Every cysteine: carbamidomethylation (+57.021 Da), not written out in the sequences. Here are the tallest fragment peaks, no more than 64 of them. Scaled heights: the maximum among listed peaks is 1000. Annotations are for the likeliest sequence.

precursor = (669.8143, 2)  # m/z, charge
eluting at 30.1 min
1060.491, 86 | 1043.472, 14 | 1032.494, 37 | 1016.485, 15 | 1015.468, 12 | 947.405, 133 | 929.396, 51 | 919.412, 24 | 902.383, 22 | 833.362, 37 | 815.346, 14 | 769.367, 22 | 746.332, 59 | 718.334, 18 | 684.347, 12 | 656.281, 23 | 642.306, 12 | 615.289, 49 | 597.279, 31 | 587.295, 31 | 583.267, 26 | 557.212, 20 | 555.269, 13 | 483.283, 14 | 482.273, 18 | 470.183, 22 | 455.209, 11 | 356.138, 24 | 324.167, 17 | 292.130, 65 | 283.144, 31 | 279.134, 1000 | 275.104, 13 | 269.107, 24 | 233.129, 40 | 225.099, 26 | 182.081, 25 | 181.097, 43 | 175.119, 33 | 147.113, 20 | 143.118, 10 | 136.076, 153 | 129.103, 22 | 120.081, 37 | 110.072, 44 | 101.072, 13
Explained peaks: {"182.081": "y1", "279.134": "y2", "292.130": "b2", "615.289": "b5", "746.332": "b6", "833.362": "b7", "947.405": "b8", "1060.491": "b9", "275.104": "b2-NH3", "597.279": "b5-H2O", "815.346": "b7-H2O", "929.396": "b8-H2O", "1043.472": "b9-NH3", "587.295": "a5", "718.334": "a6", "919.412": "a8", "1032.494": "a9", "225.099": "int. SH", "269.107": "int. HM", "324.167": "int. VSH", "356.138": "int. SHM", "455.209": "int. VSHM", "470.183": "int. HMSN", "101.072": "Q immonium", "110.072": "H immonium", "136.076": "Y immonium"}
First choice: YQVSHMSNIPY (0.99)
Modifications: none; Calculated mass: 1337.6074 Da; Mass error: +4.9 ppm; Explained intensity: 82%; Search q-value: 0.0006; Source protein: Vitellogenin B (A0A4Y5R7W2); Location: 582-592; Neutral mass: 1337.614 Da; Specificity: one end was not made by the enzyme; Stretches of unproven order: Y1-Q2, V3-H5

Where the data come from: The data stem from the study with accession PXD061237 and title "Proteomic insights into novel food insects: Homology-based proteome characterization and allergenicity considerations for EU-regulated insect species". The sample: material: dried whole insect powder. The proteins were cleaved with trypsin. MS/MS acquired on Q Exactive HF.